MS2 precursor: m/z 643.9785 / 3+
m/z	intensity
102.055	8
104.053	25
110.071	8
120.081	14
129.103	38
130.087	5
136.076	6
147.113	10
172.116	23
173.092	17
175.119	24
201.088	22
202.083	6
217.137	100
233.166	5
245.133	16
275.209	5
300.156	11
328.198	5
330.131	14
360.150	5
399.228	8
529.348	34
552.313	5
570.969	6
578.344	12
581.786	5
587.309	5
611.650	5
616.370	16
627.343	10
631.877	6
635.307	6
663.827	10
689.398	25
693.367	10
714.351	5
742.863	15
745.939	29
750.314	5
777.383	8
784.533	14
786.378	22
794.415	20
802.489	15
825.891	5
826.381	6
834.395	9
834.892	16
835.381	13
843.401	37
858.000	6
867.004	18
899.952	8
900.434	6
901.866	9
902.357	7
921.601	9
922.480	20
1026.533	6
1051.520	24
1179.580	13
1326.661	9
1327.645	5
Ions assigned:
m/z 175.119: y1+ +R
m/z 578.344: y4+ +FQK
m/z 693.367: y5+ +D
m/z 794.415: y6+ +T
m/z 922.480: y7+ +Q
m/z 1051.520: y8+ +E
m/z 1179.580: y9+ +Q
m/z 1326.661: y10+ +F
m/z 663.827: y10++
m/z 714.351: y11++ +T
m/z 742.863: y12++ +G
m/z 786.378: y13++ +S
m/z 843.401: y14++ +N
m/z 899.952: y15++ +I
m/z 245.133: b2+ +MI
m/z 581.786: y9-NH3++
m/z 834.395: y14-H2O++
m/z 834.892: y14-NH3++
m/z 217.137: a2+
m/z 202.083: NS internal
m/z 360.150: NSGT internal
m/z 102.055: imm E
m/z 104.053: imm M
m/z 120.081: imm F
Candidate peptides:
  MINSGTFQEQTDFQKR, almost certain, 99%
Chemical formula: C82H128N24O28S
Calculated monoisotopic mass: 1928.9051 Da
Mass error: +4.5 ppm
Source protein: DNA polymerase II small subunit (DP1, Q6M1A8)
Residues: 537-552
Protein's organism: Methanococcus maripaludis

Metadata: Species listed for the study: Nitratidesulfovibrio vulgaris str. Hildenborough and Methanococcus maripaludis S2. Conditions of this sample: treatment: monoculture; material: whole cells; medium: CCMA medium, anaerobic, 37 °C; time: stationary phase. enzyme=trypsin. Run on Orbitrap Exploris 480, fragmented with HCD.